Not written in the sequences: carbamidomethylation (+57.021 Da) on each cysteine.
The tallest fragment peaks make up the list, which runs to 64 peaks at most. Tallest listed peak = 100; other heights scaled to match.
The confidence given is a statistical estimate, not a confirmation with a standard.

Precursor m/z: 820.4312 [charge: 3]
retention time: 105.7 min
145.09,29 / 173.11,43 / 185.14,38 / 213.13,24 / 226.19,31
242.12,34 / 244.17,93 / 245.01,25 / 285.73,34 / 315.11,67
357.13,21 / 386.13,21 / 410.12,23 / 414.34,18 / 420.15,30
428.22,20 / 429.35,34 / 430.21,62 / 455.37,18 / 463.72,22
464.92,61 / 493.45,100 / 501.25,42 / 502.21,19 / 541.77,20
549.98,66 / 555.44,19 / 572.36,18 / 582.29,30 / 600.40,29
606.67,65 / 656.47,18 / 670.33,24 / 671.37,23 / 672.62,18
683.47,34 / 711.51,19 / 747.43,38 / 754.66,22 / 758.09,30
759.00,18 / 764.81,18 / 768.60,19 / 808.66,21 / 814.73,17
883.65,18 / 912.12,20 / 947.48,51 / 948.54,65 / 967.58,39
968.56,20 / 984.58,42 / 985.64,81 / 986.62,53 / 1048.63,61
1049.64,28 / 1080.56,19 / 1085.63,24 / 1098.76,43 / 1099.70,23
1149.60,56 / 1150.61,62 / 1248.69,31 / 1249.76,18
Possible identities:
- TALQDAASVAGLLVTTEAM[Oxidation]VADAPK (0.99)
PTMs: oxidation on M19; Calculated monoisotopic mass: 2458.2625 Da; Mass error: +3.8 ppm; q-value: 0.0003
Fragment ions:
244.17  y2
985.64  b11
315.11  y3
549.98  b12²⁺
606.67  b13²⁺
430.21  y4
1048.63  y10
1149.60  y11
986.62  b11 13C
947.48  y9
173.11  b2
501.25  y5
747.43  y7
1248.69  y12
226.19  y2-H2O
582.29  b6-H2O
145.09  a2
600.40  y6
1049.64  y10 13C
502.21  y5 13C
1080.56  b12-H2O
1249.76  y12 13C
572.36  a6
414.34  b4
814.73  parent-H2O³⁺

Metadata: Organism of origin: Methylorubrum extorquens PA1. Conditions of this sample: strain: PA1; material: bacterial cells. The digesting enzyme was trypsin. The spectra come from Orbitrap Fusion, and fragmentation was by HCD. Fragment tolerance: 0.5 m/z.